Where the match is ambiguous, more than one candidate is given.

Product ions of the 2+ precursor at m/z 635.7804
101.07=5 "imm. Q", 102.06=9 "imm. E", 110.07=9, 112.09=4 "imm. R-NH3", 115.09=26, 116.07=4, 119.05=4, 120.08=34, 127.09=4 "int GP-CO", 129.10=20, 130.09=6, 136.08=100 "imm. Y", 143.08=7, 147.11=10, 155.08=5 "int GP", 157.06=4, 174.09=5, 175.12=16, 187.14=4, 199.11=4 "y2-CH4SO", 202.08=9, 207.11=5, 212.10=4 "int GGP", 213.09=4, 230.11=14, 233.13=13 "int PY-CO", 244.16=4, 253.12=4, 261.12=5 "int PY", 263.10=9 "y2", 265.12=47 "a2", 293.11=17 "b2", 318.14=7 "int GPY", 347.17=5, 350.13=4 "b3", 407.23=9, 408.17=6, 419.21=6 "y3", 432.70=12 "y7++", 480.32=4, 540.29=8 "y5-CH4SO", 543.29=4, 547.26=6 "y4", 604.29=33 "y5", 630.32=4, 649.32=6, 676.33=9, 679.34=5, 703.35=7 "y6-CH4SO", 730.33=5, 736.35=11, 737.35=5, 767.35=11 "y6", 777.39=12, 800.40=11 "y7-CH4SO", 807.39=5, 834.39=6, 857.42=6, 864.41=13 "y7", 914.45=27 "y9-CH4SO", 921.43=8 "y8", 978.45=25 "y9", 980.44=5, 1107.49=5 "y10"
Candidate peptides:
  YEGGPYGQRPM[+15.9949] (prob. 90%)
  YEGGPYGQRP[+15.9949]M (prob. 5%)
PTMs: oxidation on M11 | Calculated mass: 1269.5448 Da | Precursor error: +1.1 ppm | Backbone bonds with an ion: 9 of 10 | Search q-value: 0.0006 | Specificity: one end was not made by the enzyme | Order not fixed by the main ion series: P10-M11

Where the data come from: Taxonomy: Drosophila melanogaster. Enzyme used for proteolysis: trypsin. For these measurements the instrument was Q Exactive and fragmentation was done by HCD.